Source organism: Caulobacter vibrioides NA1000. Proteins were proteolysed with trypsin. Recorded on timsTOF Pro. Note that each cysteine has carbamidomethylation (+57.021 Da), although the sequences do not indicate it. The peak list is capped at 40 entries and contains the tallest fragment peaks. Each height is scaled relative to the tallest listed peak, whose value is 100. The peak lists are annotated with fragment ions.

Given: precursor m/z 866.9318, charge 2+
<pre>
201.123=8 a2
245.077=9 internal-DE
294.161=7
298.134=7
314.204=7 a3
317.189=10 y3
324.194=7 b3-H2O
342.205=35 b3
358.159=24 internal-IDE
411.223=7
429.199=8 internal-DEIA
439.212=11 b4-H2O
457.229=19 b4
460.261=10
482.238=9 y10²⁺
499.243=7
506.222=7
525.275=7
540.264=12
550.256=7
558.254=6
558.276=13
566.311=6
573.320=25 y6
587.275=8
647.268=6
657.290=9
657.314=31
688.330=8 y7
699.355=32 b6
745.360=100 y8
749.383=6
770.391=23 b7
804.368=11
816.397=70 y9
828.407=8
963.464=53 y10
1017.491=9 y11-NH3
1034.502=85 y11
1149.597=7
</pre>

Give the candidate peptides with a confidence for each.
DIIDEIAFAGDNAAAAR (99%)

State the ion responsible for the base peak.
Ion y8 is the peak at m/z 745.360: the last 8 residues (GDNAAAAR), charge 1+.

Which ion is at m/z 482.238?
m/z 482.238 is assigned as y10²⁺, that is, the last 10 residues (FAGDNAAAAR), charge 2+.